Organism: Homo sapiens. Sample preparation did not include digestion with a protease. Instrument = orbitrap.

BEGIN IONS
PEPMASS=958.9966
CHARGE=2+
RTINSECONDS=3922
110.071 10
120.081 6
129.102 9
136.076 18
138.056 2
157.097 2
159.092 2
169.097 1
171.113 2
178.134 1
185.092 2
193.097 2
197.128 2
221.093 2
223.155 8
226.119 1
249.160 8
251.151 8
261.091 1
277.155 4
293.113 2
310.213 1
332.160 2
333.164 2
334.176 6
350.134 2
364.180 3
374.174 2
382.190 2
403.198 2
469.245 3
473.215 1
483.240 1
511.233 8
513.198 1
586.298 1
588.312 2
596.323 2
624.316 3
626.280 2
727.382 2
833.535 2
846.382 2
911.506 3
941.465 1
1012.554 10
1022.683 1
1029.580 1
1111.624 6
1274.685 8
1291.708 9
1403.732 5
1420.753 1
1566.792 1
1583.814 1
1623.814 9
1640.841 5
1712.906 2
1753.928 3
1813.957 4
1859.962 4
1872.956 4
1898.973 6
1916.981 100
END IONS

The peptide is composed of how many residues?
It contains 16 residues.

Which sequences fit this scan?
YLGYEYVTAIRNLREG
Est. probability: 99%

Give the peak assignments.
imm(Y) = 136.08, a2 = 249.16, b2 = 277.16, b3 = 334.18, internal GYE = 350.13, internal GYEY = 513.20, y5 = 588.31, b5 = 626.28, y6-17 = 727.38, y8-17 = 911.51, y9-17 = 1012.55, y9 = 1029.58, y10-17 = 1111.62, y11-17 = 1274.69, y11 = 1291.71, y12-17 = 1403.73, y12 = 1420.75, y13-17 = 1566.79, y13 = 1583.81, y14-17 = 1623.81, y14 = 1640.84, b14 = 1712.91, y15 = 1753.93, prec = 1916.98

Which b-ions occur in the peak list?
b2, b3, b5 and b14.